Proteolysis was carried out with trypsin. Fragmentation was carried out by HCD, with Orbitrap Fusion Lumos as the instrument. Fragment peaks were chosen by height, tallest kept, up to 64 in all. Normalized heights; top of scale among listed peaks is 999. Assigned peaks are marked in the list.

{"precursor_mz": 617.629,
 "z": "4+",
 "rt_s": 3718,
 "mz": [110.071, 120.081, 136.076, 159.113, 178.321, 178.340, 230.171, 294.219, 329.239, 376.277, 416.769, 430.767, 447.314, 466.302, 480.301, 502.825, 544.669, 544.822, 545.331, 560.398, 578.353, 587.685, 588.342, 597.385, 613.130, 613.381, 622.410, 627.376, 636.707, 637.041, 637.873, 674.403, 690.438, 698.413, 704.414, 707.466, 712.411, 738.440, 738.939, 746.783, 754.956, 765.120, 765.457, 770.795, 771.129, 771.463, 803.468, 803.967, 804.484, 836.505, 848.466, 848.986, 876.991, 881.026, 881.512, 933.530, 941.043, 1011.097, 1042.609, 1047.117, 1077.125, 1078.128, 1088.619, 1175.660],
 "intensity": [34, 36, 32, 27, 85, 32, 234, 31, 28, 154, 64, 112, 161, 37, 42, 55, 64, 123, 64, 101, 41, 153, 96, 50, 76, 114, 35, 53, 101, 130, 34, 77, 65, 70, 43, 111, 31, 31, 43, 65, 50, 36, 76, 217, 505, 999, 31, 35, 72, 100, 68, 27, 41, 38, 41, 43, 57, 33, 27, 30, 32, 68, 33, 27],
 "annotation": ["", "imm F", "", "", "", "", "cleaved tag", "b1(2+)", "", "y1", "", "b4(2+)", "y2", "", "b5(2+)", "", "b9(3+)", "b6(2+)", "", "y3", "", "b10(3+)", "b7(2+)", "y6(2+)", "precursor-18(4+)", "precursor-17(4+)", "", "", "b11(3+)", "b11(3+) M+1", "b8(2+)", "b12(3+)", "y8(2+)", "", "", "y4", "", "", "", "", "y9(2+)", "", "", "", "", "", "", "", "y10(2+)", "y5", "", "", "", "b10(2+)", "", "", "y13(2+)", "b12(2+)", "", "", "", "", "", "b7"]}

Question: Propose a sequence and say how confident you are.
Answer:
#1 [TMT6plex]-K[TMT6plex]GSEVESVK[TMT6plex]EFLAK[TMT6plex] (0.99)

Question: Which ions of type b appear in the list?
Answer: b1, b4, b5, b6, b7, b8, b9, b10, b11 and b12.

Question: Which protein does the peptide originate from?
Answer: cAMP-dependent protein kinase catalytic subunit beta (PRKACB, P22694), residues 9 to 22.